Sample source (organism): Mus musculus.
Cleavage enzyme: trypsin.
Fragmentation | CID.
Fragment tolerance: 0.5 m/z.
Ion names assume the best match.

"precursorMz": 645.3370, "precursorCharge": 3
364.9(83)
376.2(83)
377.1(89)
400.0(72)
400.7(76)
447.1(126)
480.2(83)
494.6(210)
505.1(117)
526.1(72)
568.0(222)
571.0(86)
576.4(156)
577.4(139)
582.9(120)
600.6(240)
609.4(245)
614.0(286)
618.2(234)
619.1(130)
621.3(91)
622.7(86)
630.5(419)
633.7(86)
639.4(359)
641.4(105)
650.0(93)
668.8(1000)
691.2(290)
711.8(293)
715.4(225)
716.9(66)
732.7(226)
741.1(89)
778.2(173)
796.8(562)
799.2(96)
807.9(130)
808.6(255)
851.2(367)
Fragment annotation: {"377.1": "y3", "505.1": "y4", "618.2": "y5", "609.4": "b10(2+)", "715.4": "b12(2+)", "630.5": "y12-H2O(2+)", "650.0": "b11-H2O(2+)"}
Suggested sequence: (+229.16)-VTVQAAC(+57.02)GNSVLQDSR
Conf.: 0.90
Mods: a TMT 6/10/11-plex tag on the N-terminus and carbamidomethylation on C7
Molecular formula: C76[13C]4H137N24[15N]O28S
Calculated mass: 1932.9890 Da
Matched intensity: 18%
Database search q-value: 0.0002
Protein: VPS10 domain-containing receptor SorCS2 (Sorcs2, Q9EPR5)
Position in protein: 936-951
Observed mass: 1932.989 Da
Stretches of unproven order: V1-S10, D14-R16